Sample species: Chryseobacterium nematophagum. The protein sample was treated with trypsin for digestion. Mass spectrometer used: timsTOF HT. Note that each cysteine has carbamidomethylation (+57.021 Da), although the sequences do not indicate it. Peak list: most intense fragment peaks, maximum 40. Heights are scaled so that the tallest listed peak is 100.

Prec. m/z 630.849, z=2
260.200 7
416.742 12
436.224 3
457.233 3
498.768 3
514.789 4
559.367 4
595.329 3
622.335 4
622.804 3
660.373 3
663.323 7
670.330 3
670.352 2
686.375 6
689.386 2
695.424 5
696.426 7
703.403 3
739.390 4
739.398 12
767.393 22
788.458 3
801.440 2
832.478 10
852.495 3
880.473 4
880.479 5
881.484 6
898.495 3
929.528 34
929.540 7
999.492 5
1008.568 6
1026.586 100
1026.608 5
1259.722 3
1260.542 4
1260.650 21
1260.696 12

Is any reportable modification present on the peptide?
Modifications to report: none.

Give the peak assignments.
y2 +IK 260.20; y6 695.42; y7 +H 832.48; y7^2 416.74; y8 +P 929.53; y9 +P 1026.59; y10^2 +Y 595.33; parent-NH3^2 622.34

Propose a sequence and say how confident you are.
AYPPHHQGIIK [99%]

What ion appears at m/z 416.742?
m/z 416.742, ion y7^2, the last 7 residues (HHQGIIK), charge 2+.

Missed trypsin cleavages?
Count: 0.

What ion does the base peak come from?
The ion y9 gives the peak at m/z 1026.586; it corresponds to the last 9 residues (PPHHQGIIK), charge 1+.

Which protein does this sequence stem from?
Alpha/beta fold hydrolase (D1632_07800, A0A3M7L9U5), residues 117 to 127; it is shared, with other genes numbering 1.